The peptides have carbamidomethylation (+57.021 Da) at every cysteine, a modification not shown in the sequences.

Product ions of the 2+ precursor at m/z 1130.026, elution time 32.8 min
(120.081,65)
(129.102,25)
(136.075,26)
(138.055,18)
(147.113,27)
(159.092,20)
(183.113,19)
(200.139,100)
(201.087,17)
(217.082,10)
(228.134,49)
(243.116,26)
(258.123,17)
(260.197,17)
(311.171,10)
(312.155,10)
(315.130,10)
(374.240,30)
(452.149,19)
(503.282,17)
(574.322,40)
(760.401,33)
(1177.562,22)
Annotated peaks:
y1 +K	147.11
y2 +L	260.20
y3 +N	374.24
y4 +E	503.28
y5 +A	574.32
y6 +W	760.40
y10	1177.56
b2 +NL	228.13
y1-H2O	129.10
b3-H2O	311.17
b3-NH3	312.16
a2	200.14
int(AE)	201.09
int(TD)	217.08
int(AW)	258.12
int(AEN)	315.13
immonium F	120.08
immonium Y	136.08
immonium W	159.09
Possible sequences:
- NLTDFAEQYSMQAWAENLK [highly likely]
Elemental formula: C100H147N25O33S
Theoretical neutral mass: 2258.0314 Da
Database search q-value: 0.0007
Protein match: Apolipoprotein B (APOB, A0A3Q2HRX3)
Organism: Equus caballus

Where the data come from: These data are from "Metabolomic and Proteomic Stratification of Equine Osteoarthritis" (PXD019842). Organism of origin: Equus caballus. Experimental condition: material: synovial fluid; extract: ProteoMiner depleted. Protein cleavage by trypsin. MS used: Q Exactive.